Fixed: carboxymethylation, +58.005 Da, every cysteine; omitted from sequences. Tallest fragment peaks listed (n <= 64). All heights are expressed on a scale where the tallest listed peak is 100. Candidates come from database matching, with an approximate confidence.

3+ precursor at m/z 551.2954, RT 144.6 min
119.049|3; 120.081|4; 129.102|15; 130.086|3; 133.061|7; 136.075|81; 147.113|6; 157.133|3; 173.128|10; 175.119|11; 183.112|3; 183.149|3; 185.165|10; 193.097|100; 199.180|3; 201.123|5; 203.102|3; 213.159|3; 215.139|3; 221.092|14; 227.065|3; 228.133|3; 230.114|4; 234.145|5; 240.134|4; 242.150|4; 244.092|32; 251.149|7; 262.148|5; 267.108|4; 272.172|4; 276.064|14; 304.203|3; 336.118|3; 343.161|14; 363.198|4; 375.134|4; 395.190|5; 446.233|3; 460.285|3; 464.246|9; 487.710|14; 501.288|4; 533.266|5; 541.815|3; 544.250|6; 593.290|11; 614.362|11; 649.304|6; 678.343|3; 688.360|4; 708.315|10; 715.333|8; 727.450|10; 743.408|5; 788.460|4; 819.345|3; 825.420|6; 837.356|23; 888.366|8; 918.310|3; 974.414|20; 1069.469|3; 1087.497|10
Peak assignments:
y1 +K: 147.113
y2 +S: 234.145
y7: 688.360
y8 +H: 825.420
y1-18: 129.102
y1-17: 130.086
b3-18: 240.134
Top hit: GSLTQGALVHSGNPVSK
Confidence: 0.90
Chemical formula: C70H118N22O24; Calculated monoisotopic mass: 1650.8689 Da; Precursor mass error: -2.8 ppm; Explained intensity: 7%; Bond coverage: 4 of 16; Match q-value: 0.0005; From protein: LIM and calponin homology domains 1 (LIMCH1, F7HP10); Order taken from the database: G1-V9, S11-V15

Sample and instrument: Species listed for the study: Callithrix jacchus and Mus musculus. Postsynaptic density purified by differential and sucrose gradient centrifugation; reduction, carboxymethylation, desalting, trypsin digestion; nano-LC C18 250 min gradient on Q Exactive HF-X, positive mode, top-10 data-dependent acquisition, label-free quantification. Experimental condition: health: normal; time: adult; extract: postsynaptic density fraction. Proteins were subjected to digestion with trypsin. Acquisition: HCD on Q Exactive HF-X.